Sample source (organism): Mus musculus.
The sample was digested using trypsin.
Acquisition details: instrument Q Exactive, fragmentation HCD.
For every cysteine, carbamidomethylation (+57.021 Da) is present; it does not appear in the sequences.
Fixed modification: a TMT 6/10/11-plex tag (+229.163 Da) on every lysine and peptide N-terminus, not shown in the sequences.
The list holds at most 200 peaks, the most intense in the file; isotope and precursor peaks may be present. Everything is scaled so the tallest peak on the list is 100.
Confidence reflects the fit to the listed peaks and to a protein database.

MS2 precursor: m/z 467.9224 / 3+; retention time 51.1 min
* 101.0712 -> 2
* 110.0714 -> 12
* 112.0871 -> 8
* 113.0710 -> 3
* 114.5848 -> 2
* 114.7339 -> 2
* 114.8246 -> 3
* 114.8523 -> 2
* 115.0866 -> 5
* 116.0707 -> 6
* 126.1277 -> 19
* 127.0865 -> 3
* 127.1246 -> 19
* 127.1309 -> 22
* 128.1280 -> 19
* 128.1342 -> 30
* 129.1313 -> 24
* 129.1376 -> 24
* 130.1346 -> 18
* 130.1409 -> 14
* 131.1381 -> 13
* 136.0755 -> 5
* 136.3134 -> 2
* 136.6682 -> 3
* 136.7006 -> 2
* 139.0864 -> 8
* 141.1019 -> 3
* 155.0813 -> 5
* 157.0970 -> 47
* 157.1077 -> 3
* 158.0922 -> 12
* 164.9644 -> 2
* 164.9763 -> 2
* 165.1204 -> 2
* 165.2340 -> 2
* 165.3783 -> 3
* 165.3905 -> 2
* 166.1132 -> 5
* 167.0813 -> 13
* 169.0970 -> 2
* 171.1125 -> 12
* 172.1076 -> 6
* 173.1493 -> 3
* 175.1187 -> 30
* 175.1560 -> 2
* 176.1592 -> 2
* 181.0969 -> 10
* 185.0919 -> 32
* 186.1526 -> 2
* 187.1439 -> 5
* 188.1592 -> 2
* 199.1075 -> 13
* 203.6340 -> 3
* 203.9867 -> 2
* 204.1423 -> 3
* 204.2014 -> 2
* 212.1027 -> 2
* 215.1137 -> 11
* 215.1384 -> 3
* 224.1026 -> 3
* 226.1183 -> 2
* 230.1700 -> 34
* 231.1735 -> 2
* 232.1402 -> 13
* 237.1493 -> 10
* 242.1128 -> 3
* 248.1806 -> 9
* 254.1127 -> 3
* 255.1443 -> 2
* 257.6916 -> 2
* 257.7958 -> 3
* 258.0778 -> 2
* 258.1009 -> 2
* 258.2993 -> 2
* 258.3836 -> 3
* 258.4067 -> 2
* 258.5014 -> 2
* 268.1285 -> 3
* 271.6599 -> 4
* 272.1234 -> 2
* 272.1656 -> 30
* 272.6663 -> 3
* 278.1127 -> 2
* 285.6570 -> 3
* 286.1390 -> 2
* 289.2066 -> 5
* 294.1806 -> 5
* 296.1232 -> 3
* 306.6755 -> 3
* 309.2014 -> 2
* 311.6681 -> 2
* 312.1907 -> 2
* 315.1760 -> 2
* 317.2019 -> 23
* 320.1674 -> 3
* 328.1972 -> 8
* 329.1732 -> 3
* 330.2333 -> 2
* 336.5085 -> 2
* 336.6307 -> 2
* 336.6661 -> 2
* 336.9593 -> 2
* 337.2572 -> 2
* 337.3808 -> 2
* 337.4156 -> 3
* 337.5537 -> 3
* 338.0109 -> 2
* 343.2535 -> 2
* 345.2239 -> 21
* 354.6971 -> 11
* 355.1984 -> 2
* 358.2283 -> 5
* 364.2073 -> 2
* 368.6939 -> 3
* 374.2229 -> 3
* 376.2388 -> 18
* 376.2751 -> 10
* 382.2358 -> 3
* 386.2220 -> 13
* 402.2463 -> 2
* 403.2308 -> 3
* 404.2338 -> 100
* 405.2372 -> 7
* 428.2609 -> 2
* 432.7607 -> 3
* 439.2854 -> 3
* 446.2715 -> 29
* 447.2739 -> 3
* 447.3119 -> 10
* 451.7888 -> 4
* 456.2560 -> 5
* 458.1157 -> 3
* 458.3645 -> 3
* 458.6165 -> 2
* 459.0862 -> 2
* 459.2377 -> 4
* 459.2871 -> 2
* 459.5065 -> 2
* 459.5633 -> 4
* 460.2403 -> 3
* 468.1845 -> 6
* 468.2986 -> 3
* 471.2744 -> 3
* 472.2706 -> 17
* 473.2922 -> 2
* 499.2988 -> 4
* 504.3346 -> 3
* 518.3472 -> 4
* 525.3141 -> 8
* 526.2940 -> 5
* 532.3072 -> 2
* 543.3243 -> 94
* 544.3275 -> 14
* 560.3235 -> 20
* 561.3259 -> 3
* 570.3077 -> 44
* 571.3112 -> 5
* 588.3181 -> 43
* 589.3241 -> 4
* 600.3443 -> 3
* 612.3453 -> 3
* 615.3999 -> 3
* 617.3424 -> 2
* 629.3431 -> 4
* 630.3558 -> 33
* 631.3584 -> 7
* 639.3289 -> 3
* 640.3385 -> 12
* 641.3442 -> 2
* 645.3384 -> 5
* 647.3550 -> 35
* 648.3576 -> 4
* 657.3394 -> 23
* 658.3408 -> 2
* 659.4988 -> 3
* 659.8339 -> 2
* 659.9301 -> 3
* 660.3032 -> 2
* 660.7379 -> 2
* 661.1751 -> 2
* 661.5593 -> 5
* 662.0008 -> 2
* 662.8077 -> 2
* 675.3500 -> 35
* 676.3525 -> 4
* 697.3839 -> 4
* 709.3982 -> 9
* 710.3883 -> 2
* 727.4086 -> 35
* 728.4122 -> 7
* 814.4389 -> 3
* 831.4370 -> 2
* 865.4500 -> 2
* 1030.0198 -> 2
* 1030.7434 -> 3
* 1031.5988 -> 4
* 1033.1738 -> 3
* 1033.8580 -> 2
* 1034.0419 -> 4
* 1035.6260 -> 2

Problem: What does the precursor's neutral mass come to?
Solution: 1400.745 Da. Working: subtract the proton mass 1.00728 from the m/z, then multiply by 3.

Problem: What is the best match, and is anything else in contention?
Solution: {"SSPSSPSPTLGR": "confident, 99%"}

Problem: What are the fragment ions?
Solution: 112.0871 is R-NH3 immonium, 126.1277 is reporter, 127.1246 is reporter, 127.1309 is reporter, 128.1280 is reporter, 128.1342 is reporter, 129.1313 is reporter, 129.1376 is reporter, 130.1346 is reporter, 130.1409 is reporter, 131.1381 is reporter, 157.0970 is internal-SP-CO, 157.1077 is y1-H2O, 158.0922 is y1-NH3, 167.0813 is internal-SP-H2O, 171.1125 is internal-LG, 175.1187 is y1, 181.0969 is internal-PT-H2O, 185.0919 is internal-SP, 187.1439 is internal-TL-CO, 199.1075 is internal-PT, 215.1137 is y2-NH3, 215.1384 is internal-TL, 230.1700 is cleaved tag, 231.1735 is cleaved tag iso1, 232.1402 is y2, 254.1127 is internal-SPS-H2O, 268.1285 is internal-SPT-H2O, 272.1234 is internal-SPS, 272.1656 is y5²⁺, 272.6663 is y5²⁺ iso1, 286.1390 is internal-SPT, 289.2066 is a1, 294.1806 is internal-PTL-H2O, 306.6755 is y6-H2O²⁺, 312.1907 is internal-PTL, 317.2019 is b1, 328.1972 is y3-NH3, 345.2239 is y3, 364.2073 is y7²⁺, 376.2388 is a2, 386.2220 is b2-H2O, 404.2338 is b2, 405.2372 is b2 iso1, 428.2609 is y4-H2O, 446.2715 is y4, 447.2739 is y4 iso1, 473.2922 is a3, 525.3141 is y5-H2O, 526.2940 is y5-NH3, 543.3243 is y5, 544.3275 is y5 iso1, 560.3235 is a4, 561.3259 is a4 iso1, 570.3077 is b4-H2O, 571.3112 is b4-H2O iso1, 588.3181 is b4, 589.3241 is b4 iso1, 612.3453 is y6-H2O, 630.3558 is y6, 631.3584 is y6 iso1, 647.3550 is a5, 648.3576 is a5 iso1, 657.3394 is b5-H2O, 658.3408 is b5-H2O iso1, 675.3500 is b5, 676.3525 is b5 iso1, 709.3982 is y7-H2O, 710.3883 is y7-NH3, 727.4086 is y7, 728.4122 is y7 iso1, 814.4389 is y8

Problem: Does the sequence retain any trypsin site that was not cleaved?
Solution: No, none.